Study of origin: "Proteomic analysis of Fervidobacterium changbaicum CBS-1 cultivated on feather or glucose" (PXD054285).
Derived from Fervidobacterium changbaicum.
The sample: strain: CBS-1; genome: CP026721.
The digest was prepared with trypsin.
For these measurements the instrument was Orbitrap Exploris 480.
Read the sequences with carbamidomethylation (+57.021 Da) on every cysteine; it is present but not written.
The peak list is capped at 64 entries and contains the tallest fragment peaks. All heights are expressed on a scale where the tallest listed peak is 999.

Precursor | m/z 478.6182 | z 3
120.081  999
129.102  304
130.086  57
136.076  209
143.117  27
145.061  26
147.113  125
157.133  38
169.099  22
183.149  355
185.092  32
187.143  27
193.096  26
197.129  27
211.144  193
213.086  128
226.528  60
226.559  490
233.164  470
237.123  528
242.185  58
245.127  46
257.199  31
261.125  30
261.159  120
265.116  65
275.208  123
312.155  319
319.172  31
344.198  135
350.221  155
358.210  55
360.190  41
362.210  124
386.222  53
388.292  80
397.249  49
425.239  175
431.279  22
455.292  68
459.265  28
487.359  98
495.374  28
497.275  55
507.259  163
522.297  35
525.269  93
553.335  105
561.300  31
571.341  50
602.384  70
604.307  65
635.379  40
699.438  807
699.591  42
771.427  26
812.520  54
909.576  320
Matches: {"FLTYPLPDVLKK": 0.99}
PTMs: none
Calculated mass: 1432.8330 Da
Matched intensity: 84%
Bond coverage: 10 of 11
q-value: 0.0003
Species: Fervidobacterium changbaicum
Precursor neutral mass: 1432.833 Da
Termini: one end was not made by the enzyme
Order not shown by the fragments: F1-L2
Ions assigned: y1+ +K 147.113, y2+ +K 275.208, y3+ +L 388.292, y4+ +V 487.359, y5+ +D 602.384, y6+ +P 699.438, y6++ 350.221, y7+ +L 812.520, y8+ +P 909.576, y8++ 455.292, b2+ +FL 261.159, b3+ +T 362.210, b4+ +Y 525.269, y1-H2O+ 129.102, y1-NH3+ 130.086, y2-H2O+ 257.199, y11-NH3++ 635.379, b3-H2O+ 344.198, b4-H2O+ 507.259, b5-H2O+ 604.307, a2+ 233.164, a4+ 497.275, int PL-CO 183.149, int PD-CO 185.092, int PL 211.144, int PD 213.086, int TY-CO 237.123, int LK 242.185, int YP 261.125, int TY 265.116, int PDV 312.155, int LPDV 425.239, int PDVLK 553.335, F immonium 120.081, Y immonium 136.076